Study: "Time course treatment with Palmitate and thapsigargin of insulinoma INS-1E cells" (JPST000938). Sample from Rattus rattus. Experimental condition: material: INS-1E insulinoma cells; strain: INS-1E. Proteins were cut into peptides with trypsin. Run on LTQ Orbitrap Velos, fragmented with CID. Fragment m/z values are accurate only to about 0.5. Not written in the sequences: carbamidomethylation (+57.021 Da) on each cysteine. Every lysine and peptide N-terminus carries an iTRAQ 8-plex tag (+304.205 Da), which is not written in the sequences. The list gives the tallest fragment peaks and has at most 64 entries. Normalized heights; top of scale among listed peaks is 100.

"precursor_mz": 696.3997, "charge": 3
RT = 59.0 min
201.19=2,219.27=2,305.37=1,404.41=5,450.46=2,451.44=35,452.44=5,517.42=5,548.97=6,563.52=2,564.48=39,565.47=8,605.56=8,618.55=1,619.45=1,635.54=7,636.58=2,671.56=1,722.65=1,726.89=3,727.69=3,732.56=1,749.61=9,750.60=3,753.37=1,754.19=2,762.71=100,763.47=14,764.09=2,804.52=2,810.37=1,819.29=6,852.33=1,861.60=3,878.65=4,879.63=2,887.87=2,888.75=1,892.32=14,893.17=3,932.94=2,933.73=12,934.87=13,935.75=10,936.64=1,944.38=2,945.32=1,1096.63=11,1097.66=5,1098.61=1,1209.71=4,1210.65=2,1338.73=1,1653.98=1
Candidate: VITADEYLENALK
Confidence: firm, 99%
Precursor mass error: +0.1 ppm
Order not fixed by the main ion series: T3-E6
Peak annotations: 762.71: b11²⁺; 564.48: y2; 451.44: y1; 933.73: b6; 1096.63: b7; 749.61: y4; 565.47: y2 M+1; 605.56: b8²⁺; 635.54: y3; 819.29: b12²⁺; 548.97: b7²⁺; 1097.66: b7 M+1; 404.41: b1; 452.44: y1 M+1; 517.42: b2; 878.65: y5; 1209.71: b8; 861.60: y5-NH3; 750.60: y4 M+1; 1210.65: b8 M+1; 879.63: y5 M+1; 636.58: y3 M+1